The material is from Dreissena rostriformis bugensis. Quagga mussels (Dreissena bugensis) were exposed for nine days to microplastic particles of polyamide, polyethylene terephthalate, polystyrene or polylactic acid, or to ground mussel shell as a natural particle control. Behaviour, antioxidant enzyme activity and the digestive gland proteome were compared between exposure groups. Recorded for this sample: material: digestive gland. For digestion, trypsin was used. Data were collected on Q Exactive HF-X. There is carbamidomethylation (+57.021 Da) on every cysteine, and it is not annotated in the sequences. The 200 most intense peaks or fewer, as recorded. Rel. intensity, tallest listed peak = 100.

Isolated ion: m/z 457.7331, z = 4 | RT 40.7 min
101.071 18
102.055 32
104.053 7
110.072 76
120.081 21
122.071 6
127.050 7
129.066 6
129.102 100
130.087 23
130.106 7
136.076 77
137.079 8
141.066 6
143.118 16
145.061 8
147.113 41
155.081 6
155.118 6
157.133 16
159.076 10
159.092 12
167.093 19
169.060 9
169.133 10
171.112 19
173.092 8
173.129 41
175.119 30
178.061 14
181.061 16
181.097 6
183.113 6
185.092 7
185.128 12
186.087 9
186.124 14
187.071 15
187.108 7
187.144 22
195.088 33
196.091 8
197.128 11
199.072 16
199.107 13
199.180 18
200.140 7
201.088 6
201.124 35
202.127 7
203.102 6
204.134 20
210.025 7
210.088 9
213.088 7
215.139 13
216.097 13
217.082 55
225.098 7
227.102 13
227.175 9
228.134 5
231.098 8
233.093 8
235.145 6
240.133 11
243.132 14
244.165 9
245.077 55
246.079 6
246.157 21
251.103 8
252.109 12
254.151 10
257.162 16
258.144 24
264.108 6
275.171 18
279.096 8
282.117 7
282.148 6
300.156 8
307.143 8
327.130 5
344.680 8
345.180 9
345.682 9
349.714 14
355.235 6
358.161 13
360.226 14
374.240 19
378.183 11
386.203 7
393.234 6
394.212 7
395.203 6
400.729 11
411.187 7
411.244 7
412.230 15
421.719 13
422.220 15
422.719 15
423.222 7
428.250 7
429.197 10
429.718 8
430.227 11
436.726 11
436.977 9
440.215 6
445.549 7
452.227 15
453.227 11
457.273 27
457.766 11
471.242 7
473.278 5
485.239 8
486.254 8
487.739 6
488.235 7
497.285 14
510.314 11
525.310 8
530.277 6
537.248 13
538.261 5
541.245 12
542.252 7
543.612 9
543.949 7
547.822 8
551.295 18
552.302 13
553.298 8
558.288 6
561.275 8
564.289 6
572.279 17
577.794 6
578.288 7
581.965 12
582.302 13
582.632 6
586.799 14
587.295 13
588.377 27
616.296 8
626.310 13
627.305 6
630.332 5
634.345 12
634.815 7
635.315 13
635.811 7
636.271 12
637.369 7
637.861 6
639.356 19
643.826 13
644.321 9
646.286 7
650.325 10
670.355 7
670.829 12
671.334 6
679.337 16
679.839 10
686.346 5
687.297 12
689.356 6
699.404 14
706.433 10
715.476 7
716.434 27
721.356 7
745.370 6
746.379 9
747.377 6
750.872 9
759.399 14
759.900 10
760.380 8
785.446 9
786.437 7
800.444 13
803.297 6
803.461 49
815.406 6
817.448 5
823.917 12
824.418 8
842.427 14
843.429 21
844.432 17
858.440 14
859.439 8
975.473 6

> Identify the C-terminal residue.
Lysine, K.

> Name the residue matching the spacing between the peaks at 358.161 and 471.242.
Spacing 113.081 -> leucine or isoleucine (L/I), residue mass 113.084.

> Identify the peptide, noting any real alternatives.
DEILANGGSISHHHGVGK
Match confidence: almost certain, 99%

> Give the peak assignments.
147.11: y1, 204.13: y2, 360.23: y4, 497.29: y5, 634.35: y6, 386.20: y7^2+, 858.44: y8, 429.72: y8^2+, 486.25: y9^2+, 558.29: y11^2+, 586.80: y12^2+, 643.83: y13^2+, 679.34: y14^2+, 245.08: b2, 358.16: b3, 471.24: b4, 561.28: b17^3+, 129.10: y1-18, 130.09: y1-17, 186.12: y2-18, 187.11: y2-17, 577.79: y12-18^2+, 578.29: y12-17^2+, 634.82: y13-18^2+, 635.32: y13-17^2+, 670.83: y14-17^2+, 217.08: a2, 240.13: internal GSI-18, 258.14: internal GSI, 345.18: internal GSIS, 102.06: Imm-E, 110.07: Imm-H, 130.11: y1-18 13C, 246.08: b2 13C, 587.30: y12^2+ 13C, 635.81: y13-17^2+ 13C, 671.33: y14-17^2+ 13C, 679.84: y14^2+ 13C, 859.44: y8 13C
Further peaks fit a co-eluting peptide: GHSIMPGHVNYR/3 at m/z 456.56, with 175.12: y1, 195.09: b2, 395.20: b4, 452.23: y3, 551.30: y4, 745.37: y6, 842.43: y7